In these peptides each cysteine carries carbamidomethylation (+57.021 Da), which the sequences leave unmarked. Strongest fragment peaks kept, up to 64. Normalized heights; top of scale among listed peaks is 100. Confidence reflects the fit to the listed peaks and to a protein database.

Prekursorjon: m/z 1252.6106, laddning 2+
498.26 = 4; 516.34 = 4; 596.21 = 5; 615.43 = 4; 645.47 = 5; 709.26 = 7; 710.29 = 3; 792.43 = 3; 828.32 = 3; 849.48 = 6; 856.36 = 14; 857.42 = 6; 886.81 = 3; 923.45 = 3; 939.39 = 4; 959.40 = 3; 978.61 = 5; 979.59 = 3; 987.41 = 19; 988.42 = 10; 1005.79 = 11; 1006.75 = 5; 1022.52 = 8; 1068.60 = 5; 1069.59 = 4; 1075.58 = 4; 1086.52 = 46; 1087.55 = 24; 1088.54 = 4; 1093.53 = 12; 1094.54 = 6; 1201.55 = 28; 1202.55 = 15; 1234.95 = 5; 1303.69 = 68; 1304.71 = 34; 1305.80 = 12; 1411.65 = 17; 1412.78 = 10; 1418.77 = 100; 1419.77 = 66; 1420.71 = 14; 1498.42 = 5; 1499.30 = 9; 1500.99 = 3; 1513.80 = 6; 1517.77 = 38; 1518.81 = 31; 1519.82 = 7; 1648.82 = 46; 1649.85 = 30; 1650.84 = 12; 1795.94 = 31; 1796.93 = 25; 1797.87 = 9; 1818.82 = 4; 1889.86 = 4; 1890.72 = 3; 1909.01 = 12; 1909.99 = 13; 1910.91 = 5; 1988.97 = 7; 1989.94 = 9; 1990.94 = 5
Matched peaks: 516.34: y4+, 615.43: y5+ +V, 849.48: y7+ +YA, 978.61: y8+ +E, 1093.53: y9+ +D, 1303.69: y11+ +PI, 1418.77: y12+ +D, 1517.77: y13+ +V, 1648.82: y14+ +M, 1795.94: y15+ +F, 1909.01: y16+ +L, 596.21: b5+, 709.26: b6+ +L, 856.36: b7+ +F, 987.41: b8+ +M, 1086.52: b9+ +V, 1201.55: b10+ +D, 1411.65: b12+ +PI, 1818.82: b15+ +DEY, 1889.86: b16+ +A, 1988.97: b17+ +V, 498.26: y4-H2O+, 1075.58: y9-H2O+, 1068.60: b9-H2O+, 828.32: a7+, 959.40: a8+, 710.29: b6+ 13C, 857.42: b7+ 13C, 979.59: y8+ 13C, 988.42: b8+ 13C, 1069.59: b9-H2O+ 13C, 1087.55: b9+ 13C, 1094.54: y9+ 13C, 1202.55: b10+ 13C, 1304.71: y11+ 13C, 1412.78: b12+ 13C, 1419.77: y12+ 13C, 1518.81: y13+ 13C, 1649.85: y14+ 13C, 1796.93: y15+ 13C, 1890.72: b16+ 13C, 1909.99: y16+ 13C, 1989.94: b17+ 13C
Sequence: M[Oxidation]GYEVLFMVDPIDEYAVQQLK - very high, 99%
Mods: oxidation on M1; Elemental formula: C114H174N24O35S2; Error: +2.1 ppm; Share of listed intensity explained: 85%; Neutral mass: 2503.207 Da; Stretches of unproven order: M1-V5, P11-I12, Q18-K21

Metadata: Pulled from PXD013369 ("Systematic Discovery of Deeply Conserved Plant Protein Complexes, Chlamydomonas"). Taxonomy: Chlamydomonas reinhardtii. Recorded for this sample: run type: fraction series; material: whole cells; fraction: 50. The peptides result from digestion with trypsin. Dissociation method: CID. Fragment masses are of low resolution, good to about 0.5 m/z.